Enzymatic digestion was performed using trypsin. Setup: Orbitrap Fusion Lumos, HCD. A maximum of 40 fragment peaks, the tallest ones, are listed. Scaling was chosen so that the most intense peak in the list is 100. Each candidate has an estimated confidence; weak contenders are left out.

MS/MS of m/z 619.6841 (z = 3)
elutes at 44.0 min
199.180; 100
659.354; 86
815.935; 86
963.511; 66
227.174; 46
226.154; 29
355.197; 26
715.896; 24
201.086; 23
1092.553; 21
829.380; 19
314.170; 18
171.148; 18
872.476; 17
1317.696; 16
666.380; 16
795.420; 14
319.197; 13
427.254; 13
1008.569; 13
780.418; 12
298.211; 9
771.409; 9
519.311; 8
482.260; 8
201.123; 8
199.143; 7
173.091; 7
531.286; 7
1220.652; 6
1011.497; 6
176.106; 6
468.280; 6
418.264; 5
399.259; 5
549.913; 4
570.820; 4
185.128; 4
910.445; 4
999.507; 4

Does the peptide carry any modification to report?
Negative.

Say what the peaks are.
199.180 a_2
659.354 y_12^2+
815.935 y_15^2+
963.511 y_9
227.174 b_2
226.154 int(PK)
355.197 int(PKE)
715.896 y_13^2+
201.086 int(AE)
1092.553 y_10
314.170 int(LAE)
872.476 y_16^2+
1317.696 y_12
666.380 y_6
795.420 y_7
319.197 y_3
427.254 b_4
780.418 y_14^2+
298.211 b_3
771.409 y_14-H2O^2+
519.311 y_5
482.260 y_9^2+
201.123 y_2-NH3
173.091 int(TA)
1220.652 y_11
468.280 int(ELPK)
418.264 y_4
399.259 a_4
185.128 int(LA)

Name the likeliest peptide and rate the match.
1) LLAELPKEPAEFTVTAK [near certain, 99%]

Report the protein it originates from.
Fatty acid synthase (MSMEI_4637, I7GCU8), residues 1141 to 1157.